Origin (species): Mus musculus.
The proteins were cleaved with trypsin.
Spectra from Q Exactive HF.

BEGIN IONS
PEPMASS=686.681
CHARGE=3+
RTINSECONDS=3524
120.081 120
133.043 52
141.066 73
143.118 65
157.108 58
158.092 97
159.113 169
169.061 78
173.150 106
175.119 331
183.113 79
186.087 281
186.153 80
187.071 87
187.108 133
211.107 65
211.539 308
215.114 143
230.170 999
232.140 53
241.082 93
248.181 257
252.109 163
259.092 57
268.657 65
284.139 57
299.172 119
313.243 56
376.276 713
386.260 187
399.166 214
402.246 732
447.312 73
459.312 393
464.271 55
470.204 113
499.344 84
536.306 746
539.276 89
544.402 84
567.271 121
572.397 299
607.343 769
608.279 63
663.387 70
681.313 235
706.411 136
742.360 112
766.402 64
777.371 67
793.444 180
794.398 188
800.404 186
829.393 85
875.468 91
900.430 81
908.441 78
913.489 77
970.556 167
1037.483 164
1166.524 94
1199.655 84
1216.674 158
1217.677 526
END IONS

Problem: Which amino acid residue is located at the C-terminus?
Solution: Lysine, symbol K.

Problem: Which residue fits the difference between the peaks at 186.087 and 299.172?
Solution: Spacing 113.085 -> leucine or isoleucine (L/I), residue mass 113.084.

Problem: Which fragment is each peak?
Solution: {"Imm-C(cam)": 133.043, "a2": 158.092, "b2-NH3": 169.061, "b2": 186.087, "intact tag": 230.170, "y2^2": 268.657, "b5^2": 284.139, "b3": 299.172, "y1": 376.276, "y2": 536.306, "a5": 539.276, "b5": 567.271, "y3": 607.343, "b6": 681.313, "y4": 706.411, "a7": 766.402, "b7-NH3": 777.371, "y5": 793.444, "b7": 794.398, "b9": 908.441, "b10": 1037.483, "b11": 1166.524}

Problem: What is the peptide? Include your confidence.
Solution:
1. ANLMHNLGGEEVSVAC[Carbamidomethyl]K[TMT6plex] 99%